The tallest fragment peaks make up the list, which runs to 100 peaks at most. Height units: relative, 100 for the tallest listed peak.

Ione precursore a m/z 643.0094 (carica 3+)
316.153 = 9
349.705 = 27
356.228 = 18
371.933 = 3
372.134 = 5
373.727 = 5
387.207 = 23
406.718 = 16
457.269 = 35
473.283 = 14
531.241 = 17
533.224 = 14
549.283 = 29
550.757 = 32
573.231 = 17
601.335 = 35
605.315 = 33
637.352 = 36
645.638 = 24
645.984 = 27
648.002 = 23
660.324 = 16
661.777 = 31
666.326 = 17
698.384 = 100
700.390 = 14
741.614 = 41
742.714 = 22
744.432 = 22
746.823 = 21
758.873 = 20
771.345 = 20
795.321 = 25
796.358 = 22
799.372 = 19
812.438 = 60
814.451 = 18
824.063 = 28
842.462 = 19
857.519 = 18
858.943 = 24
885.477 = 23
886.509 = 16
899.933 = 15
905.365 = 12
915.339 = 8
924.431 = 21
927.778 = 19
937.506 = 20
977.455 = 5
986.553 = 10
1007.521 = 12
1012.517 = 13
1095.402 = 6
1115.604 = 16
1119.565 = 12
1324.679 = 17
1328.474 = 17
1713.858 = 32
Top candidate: KQVTSDLLTENPQVAQR
How sure: fairly high
Modifications: none
Formula: C81H139N25O29
Share of listed intensity explained: 26%
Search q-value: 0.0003
Protein match: RIB43A-like with coiled-coils protein 1 (Ribc1, Q9D0B8)
Taxon: Mus musculus
Neutral mass: 1926.006 Da
Annotation: 349.705 = y6++ | 356.228 = b3 | 406.718 = y7++ | 457.269 = b4 | 473.283 = y4 | 601.335 = y5 | 698.384 = y6 | 812.438 = y7 | 986.553 = b9 | 1115.604 = b10

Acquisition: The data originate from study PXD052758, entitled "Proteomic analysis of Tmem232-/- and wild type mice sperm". The sample was sourced from Mus musculus. Recorded for this sample: material: sperm from caudal epididymis; time: 8 weeks old; multiplexed genotypes: Tmem232 knockout and wild type. The protease used was trypsin. Source instrument: timsTOF Pro. These are deconvoluted peaks, so an ion of higher charge, the precursor included, can appear at its 1+ m/z.